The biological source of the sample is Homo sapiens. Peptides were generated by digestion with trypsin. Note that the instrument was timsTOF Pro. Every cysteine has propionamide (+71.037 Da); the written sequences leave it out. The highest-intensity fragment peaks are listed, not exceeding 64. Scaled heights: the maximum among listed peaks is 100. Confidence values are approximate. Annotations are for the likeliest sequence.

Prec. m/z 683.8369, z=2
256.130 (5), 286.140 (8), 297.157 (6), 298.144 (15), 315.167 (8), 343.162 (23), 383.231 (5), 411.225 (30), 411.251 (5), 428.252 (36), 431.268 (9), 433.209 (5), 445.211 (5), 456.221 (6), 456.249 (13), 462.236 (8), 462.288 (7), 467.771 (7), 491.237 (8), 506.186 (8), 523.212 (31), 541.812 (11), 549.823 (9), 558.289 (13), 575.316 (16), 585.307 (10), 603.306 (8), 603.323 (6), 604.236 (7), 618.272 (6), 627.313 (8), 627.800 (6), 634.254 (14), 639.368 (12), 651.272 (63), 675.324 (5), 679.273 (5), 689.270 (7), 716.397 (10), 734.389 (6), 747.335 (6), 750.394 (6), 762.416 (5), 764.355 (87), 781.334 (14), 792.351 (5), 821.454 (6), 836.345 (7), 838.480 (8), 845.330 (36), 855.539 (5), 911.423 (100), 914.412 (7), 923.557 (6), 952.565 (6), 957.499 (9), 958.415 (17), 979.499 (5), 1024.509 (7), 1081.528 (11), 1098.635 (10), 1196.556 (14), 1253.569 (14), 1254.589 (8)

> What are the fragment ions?
523.212 y3 +CCR, 651.272 y4 +Q, 764.355 y5 +L, 911.423 y6 +F, 1024.509 y7 +L, 1081.528 y8 +G, 1196.556 y9 +D, 1253.569 y10 +G, 286.140 b3 +LGD, 343.162 b4 +G, 456.249 b5 +L, 716.397 b7 +FL, 506.186 y3-NH3, 747.335 y5-NH3, 585.307 b6-H2O, 315.167 a4, 428.252 a5, 675.324 precursor-NH3 2+, 431.268 int GLFL, 433.209 int DGLF

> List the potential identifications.
#1 LGDGLFLQCCR (confidence 99%)

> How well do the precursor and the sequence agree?
The calculated m/z equals 683.8339; accordingly, the error equals +4.3 ppm.

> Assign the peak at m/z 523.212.
The peak at m/z 523.212 is assigned to y3, which represents the last 3 residues (CCR), charge 1+.

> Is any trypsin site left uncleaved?
No.

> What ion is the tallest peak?
The signal at m/z 911.423 corresponds to y6, namely the last 6 residues (FLQCCR), charge 1+.